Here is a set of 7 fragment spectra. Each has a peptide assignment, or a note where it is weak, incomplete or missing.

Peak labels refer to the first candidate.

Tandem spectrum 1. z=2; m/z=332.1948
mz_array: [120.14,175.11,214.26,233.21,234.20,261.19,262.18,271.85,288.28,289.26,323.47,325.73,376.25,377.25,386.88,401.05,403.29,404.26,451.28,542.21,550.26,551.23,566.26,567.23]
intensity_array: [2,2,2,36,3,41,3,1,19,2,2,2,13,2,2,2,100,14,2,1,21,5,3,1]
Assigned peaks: none made
Proposed peptide: no reliable match

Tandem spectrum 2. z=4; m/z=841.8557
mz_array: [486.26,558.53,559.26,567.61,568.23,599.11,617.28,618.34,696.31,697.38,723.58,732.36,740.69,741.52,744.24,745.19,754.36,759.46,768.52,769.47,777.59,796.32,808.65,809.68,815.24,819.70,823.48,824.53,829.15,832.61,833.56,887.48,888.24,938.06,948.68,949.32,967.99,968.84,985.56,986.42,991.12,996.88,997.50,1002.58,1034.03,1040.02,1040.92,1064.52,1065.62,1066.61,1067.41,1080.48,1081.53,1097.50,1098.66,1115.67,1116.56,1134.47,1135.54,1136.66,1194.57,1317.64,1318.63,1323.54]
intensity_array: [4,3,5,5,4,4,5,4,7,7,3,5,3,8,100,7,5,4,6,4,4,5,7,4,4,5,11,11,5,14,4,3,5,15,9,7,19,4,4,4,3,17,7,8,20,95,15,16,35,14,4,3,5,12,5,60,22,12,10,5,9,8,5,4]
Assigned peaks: none made
Proposed peptide: unassigned

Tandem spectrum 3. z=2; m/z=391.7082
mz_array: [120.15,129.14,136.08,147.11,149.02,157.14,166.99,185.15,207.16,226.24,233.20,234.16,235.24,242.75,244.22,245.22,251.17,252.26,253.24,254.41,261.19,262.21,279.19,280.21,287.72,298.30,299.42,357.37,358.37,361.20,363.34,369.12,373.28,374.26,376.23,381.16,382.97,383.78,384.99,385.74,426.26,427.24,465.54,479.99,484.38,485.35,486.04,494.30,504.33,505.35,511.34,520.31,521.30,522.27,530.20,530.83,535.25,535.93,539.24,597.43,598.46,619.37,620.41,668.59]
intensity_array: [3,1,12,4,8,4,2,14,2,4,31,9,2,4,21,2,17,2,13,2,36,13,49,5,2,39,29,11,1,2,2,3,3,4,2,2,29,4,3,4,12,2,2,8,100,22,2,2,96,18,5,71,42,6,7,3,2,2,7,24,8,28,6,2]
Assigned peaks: none made
Proposed peptide: no confident match

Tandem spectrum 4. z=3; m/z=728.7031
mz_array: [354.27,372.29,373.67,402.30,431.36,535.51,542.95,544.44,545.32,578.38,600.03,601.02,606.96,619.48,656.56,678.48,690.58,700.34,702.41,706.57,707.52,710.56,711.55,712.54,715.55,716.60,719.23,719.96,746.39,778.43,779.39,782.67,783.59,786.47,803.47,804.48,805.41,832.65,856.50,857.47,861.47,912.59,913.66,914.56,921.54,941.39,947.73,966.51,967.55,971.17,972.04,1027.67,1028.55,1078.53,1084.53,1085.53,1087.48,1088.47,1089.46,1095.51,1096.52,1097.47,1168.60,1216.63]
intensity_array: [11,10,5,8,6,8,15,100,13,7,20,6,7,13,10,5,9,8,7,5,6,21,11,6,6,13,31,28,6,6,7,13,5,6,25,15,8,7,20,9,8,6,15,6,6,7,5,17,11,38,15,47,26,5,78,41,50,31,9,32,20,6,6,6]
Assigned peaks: none made
Proposed peptide: unknown

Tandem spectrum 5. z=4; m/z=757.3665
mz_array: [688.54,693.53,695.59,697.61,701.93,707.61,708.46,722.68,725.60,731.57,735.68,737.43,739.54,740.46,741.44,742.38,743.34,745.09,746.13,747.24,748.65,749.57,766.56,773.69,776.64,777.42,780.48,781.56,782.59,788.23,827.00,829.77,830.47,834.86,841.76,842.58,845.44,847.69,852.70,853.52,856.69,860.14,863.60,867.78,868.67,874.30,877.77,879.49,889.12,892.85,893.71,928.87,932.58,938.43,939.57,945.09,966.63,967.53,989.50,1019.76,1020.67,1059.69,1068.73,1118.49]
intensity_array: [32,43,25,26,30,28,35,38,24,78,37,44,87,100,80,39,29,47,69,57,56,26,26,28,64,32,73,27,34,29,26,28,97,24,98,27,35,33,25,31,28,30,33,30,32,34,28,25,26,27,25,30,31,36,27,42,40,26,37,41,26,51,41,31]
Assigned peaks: none made
Proposed peptide: unknown

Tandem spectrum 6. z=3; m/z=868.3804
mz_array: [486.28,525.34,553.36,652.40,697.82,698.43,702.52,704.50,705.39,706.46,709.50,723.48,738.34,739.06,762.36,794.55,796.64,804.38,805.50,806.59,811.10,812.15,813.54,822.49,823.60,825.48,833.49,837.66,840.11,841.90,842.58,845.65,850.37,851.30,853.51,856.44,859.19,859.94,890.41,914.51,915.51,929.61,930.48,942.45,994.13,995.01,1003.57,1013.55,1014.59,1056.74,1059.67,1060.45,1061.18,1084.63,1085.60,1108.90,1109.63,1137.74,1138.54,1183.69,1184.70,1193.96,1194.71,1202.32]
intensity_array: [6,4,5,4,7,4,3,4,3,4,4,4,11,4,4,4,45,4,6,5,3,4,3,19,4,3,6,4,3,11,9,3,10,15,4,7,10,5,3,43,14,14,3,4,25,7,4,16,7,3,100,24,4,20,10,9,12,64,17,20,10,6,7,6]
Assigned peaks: b5 486.28, y21+++ 796.64, y14++ 822.49, y16++ 929.61, b9-H2O 942.45, y17++ 994.13, y18++ 1059.67, y19++ 1108.90, y20++ 1137.74
Proposed peptide: TDIGVMEDVEEVDEESSKDFSSR, 90%

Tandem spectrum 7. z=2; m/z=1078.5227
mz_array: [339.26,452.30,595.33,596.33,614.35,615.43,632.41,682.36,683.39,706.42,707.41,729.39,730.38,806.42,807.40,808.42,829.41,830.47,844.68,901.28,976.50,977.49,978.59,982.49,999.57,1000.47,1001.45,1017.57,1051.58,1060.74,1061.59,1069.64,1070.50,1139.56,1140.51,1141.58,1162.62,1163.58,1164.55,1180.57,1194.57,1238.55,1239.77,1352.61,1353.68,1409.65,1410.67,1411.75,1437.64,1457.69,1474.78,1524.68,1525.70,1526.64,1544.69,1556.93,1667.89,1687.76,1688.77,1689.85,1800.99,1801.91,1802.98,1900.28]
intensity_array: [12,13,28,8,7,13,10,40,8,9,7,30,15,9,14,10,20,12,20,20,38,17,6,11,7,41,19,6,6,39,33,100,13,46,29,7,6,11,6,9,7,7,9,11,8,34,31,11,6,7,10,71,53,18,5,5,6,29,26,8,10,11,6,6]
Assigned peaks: none made
Proposed peptide: unknown

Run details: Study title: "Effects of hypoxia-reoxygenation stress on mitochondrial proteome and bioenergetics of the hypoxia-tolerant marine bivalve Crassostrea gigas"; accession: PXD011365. The sample material stems from Magallana gigas. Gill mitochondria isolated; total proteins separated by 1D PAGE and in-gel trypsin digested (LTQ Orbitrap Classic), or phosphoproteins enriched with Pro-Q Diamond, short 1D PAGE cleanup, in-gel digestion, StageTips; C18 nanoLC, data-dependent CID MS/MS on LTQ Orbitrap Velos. Peptides were produced with trypsin as the protease. MS2 resolution: low (0.5 m/z tolerance).